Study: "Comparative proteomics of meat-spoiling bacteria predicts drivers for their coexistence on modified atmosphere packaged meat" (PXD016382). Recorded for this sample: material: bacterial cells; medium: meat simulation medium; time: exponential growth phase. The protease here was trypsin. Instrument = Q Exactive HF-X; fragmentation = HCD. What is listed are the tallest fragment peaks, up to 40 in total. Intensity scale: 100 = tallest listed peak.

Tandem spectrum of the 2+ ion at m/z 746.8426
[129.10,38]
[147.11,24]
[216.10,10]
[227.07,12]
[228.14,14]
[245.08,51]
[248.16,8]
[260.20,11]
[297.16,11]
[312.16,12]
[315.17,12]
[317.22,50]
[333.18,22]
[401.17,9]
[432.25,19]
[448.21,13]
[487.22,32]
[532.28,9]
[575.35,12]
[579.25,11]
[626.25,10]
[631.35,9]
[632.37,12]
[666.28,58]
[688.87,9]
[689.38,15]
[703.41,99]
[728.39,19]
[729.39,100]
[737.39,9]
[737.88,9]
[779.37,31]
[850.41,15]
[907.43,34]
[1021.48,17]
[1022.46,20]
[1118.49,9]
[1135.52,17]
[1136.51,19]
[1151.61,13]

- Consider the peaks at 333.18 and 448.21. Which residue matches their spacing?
  Peak-to-peak difference 115.03; matches asparagine (N) with deamidation, residue mass 115.03.

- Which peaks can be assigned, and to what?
  y(1)-H2O+ at 129.10 | y(1)+ at 147.11 | b(2)-H2O+ at 227.07 | b(2)+ at 245.08 | y(3)-H2O+ at 315.17 | y(3)+ at 333.18 | y(4)+ at 448.21 | y(5)+ at 579.25 | b(6)-NH3+ at 626.25 | y(6)+ at 666.28 | y(7)+ at 779.37 | y(8)+ at 850.41 | y(9)+ at 907.43 | y(10)+ at 1021.48 | y(11)-NH3+ at 1118.49 | y(11)+ at 1135.52

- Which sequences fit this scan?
  EDINNGAISMN(+0.98)GEK [0.99]

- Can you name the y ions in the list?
  y1, y3, y4, y5, y6, y7, y8, y9, y10 and y11.

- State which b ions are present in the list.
  b2.

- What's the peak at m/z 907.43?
  m/z 907.43 is assigned as y(9)+, that is, the last 9 residues (GAISMNGEK), charge 1+.